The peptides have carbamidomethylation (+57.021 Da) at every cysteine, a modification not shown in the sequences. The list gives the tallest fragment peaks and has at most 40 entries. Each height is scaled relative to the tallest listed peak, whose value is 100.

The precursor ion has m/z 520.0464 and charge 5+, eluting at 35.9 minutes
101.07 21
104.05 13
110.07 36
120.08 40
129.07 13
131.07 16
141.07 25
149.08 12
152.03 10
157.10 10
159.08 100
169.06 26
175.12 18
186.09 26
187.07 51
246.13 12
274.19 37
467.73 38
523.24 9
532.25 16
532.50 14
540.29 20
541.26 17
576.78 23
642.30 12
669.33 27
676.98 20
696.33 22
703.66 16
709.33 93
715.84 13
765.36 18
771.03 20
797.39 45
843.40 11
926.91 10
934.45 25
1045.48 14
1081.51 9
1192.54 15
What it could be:
#1 DAVGQPPRETDFMAFHQEHEVR (0.99)
Mods: none; Calculated monoisotopic mass: 2595.1925 Da; Error: +1.2 ppm; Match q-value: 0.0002; Precursor neutral mass: 2595.196 Da; Residues the ladder does not order: D1-A2, G4-Q5, P7-D11, H19-E20
Explained peaks: 159.08 [a2]; 709.33 [y17^3]; 187.07 [b2]; 797.39 [y6]; 120.08 [Imm-F]; 467.73 [y7^2]; 274.19 [y2]; 110.07 [Imm-H]; 669.33 [y5]; 169.06 [b2-18]; 186.09 [internal GQ]; 934.45 [y7]; 576.78 [y9^2]; 696.33 [internal PPRETD]; 101.07 [Imm-Q]; 676.98 [y16^3]; 540.29 [y4]; 771.03 [y19^3]; 175.12 [y1]; 541.26 [y8^2]; 532.25 [y8-18^2]; 715.84 [y11^2]; 104.05 [Imm-M]; 642.30 [y10^2]; 157.10 [internal VG]; 1081.51 [y8]

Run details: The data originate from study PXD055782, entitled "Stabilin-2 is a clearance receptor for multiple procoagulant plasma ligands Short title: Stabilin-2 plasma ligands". Derived from Homo sapiens. Experimental condition: material: cultured cells incubated with human plasma; treatment: human plasma and biotin (TurboID proximity labeling); extract: streptavidin pull-down of biotinylated proteins. The proteins had been digested by trypsin. Peptides were fragmented with HCD and the spectra were recorded on Q Exactive.